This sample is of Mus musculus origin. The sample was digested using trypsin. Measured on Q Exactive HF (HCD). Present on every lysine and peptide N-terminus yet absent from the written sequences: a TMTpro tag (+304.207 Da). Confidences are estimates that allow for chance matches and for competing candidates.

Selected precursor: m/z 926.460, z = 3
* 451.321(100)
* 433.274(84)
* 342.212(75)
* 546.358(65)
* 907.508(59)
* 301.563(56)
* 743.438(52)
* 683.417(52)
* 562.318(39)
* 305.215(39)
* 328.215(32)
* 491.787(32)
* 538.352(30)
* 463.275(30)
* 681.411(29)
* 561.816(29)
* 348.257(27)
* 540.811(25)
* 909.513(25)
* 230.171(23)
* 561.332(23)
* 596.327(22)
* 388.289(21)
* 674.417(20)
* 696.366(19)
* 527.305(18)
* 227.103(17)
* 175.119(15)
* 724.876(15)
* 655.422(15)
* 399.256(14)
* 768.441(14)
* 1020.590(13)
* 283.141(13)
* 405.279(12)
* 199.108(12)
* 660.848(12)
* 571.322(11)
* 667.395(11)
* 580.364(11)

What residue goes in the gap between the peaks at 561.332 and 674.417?
Gap 113.085: leucine or isoleucine (L/I), residue mass 113.084.

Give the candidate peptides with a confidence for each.
QQLS(ph)PS(ph)PGQEAGILPETEK (very strong)

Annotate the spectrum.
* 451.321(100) y1
* 433.274(84) b1
* 342.212(75) ?
* 546.358(65) ?
* 907.508(59) y5
* 301.563(56) ?
* 743.438(52) b4-H3PO4
* 683.417(52) ?
* 562.318(39) ?
* 305.215(39) tag ion
* 328.215(32) ?
* 491.787(32) ?
* 538.352(30) ?
* 463.275(30) ?
* 681.411(29) y3
* 561.816(29) ?
* 348.257(27) ?
* 540.811(25) ?
* 909.513(25) ?
* 230.171(23) ?
* 561.332(23) b2
* 596.327(22) ?
* 388.289(21) ?
* 674.417(20) b3
* 696.366(19) ?
* 527.305(18) ?
* 227.103(17) ?
* 175.119(15) ?
* 724.876(15) ?
* 655.422(15) ?
* 399.256(14) ?
* 768.441(14) ?
* 1020.590(13) y6
* 283.141(13) internal PGQ
* 405.279(12) a1
* 199.108(12) ?
* 660.848(12) ?
* 571.322(11) ?
* 667.395(11) ?
* 580.364(11) y2

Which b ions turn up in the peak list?
b1, b2 and b3.

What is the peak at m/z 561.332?
m/z: 561.332 | Ion: b2 | Description: the first 2 residues (QQ), charge 1+

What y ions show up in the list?
y1, y2, y3, y5 and y6.